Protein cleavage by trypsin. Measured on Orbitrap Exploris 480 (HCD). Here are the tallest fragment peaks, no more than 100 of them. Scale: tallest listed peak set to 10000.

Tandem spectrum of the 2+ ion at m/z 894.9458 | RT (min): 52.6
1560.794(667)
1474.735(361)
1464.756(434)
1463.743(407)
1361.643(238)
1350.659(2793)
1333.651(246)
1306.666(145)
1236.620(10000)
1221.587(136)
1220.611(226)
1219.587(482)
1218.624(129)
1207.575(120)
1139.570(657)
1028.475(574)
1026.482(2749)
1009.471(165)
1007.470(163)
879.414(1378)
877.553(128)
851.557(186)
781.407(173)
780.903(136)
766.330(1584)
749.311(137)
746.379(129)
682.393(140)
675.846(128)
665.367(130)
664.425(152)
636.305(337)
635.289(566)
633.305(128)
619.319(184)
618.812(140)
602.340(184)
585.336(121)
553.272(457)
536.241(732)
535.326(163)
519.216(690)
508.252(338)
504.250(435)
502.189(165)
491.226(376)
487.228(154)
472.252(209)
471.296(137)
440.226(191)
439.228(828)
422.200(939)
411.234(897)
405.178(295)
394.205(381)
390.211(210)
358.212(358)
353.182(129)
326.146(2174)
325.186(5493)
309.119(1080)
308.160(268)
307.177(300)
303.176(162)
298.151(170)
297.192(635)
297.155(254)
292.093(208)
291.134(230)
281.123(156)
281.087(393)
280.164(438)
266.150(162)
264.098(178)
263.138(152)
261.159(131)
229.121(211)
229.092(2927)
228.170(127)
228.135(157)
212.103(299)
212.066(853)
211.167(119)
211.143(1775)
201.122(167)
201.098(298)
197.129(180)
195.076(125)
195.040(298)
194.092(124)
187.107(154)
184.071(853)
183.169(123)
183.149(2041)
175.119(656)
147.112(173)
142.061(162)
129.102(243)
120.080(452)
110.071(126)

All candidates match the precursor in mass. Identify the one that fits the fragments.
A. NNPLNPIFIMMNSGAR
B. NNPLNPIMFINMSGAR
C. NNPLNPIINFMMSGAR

Option: A; peptide: NNPLNPIFIMMNSGAR.

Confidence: confident
Peak assignments:
ion	m/z
y11	1236.620
internal-NPL	325.186
b2	229.092
y12	1350.659
y9	1026.482
b3	326.146
internal-PL-CO	183.149
internal-PL	211.143
y7	766.330
y8	879.414
b3-NH3	309.119
b4-NH3	422.200
a4	411.234
b2-NH3	212.066
b4	439.228
b5-NH3	536.241
y14	1560.794
y10	1139.570
y1	175.119
y6	635.289
y11-NH3	1219.587
b5	553.272
F immonium	120.080
y5	504.250
y13 isotope	1464.756
y13	1463.743
internal-PIF	358.212
internal-NP	212.103
a2	201.098
y4	390.211
internal-NPIF	472.252
y11++ isotope	619.319
y14++ isotope	781.407
a3	298.151
internal-PLNPI	535.326
y3	303.176
internal-LN	228.135
y5-NH3	487.228
y11++	618.812
internal-PLNPIF	682.393
internal-PIFI	471.296
y7-NH3	749.311
y14++	780.903
internal-IF	261.159
b7-NH3	746.379